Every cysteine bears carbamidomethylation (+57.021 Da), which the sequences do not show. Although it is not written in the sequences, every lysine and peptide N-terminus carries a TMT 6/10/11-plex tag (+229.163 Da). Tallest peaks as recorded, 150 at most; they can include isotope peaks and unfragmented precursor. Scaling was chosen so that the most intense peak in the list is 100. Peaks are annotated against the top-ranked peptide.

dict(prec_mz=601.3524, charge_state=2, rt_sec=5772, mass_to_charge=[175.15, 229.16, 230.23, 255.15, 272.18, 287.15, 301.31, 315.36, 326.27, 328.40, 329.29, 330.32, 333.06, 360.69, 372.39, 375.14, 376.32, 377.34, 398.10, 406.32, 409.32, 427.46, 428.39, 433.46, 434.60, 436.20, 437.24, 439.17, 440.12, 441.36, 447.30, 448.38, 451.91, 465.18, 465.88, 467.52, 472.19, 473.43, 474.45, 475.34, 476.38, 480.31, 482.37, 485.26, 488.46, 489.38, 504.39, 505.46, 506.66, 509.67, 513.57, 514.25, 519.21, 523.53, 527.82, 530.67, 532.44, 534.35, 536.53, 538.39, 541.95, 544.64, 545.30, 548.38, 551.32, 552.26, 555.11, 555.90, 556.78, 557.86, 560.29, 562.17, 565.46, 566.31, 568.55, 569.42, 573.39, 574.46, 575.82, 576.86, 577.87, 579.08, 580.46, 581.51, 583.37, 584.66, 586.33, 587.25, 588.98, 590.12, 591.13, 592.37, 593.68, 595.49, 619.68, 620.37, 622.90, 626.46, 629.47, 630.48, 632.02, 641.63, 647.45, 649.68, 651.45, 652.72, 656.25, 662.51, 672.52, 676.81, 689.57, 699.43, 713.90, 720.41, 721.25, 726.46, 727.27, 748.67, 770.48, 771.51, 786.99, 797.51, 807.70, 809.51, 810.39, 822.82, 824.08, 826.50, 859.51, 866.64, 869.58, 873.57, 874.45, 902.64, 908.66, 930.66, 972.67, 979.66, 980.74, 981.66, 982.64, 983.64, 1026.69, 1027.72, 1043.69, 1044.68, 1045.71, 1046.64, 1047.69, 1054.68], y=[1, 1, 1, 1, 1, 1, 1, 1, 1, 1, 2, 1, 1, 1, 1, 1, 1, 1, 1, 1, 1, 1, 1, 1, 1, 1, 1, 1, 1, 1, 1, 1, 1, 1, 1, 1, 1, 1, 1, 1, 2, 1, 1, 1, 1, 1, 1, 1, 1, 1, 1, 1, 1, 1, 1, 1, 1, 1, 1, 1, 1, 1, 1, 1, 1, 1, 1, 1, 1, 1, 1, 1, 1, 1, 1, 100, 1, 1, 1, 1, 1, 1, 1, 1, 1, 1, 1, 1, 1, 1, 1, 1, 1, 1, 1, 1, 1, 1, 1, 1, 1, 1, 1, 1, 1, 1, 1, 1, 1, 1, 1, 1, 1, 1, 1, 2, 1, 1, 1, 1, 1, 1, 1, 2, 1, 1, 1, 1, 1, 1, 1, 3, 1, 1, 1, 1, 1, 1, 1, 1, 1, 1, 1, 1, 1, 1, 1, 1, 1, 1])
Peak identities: y7 = 873.57, b1 = 329.29, b2 = 476.38, y7 iso1 = 874.45
Sequences that fit:
1) VFPM(+15.99)PLPR	90%
Chemical formula: C54[13C]4H93N12[15N]O12S | Monoisotopic mass: 1200.6892 Da | Explained intensity: 5% | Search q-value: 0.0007 | Protein: Condensin complex subunit 2 (NCAPH, Q15003) | Location: 33-40 | Residues the ladder does not order: P3-R8

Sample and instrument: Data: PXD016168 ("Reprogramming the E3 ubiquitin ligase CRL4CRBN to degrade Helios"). The sample comes from Homo sapiens. Sample conditions: run type: fraction series; strain: Jurkat; material: cells; health: T-cell acute lymphoblastic leukemia cell line; time: 4 hours; tmt channels: vehicle (DMSO) x3, ALV1 1 µM, ALV2 1 µM; fraction: 18. The peptides result from digestion with trypsin. Instrument: Orbitrap Fusion Lumos, CID. Fragment masses are of low resolution, good to about 0.5 m/z.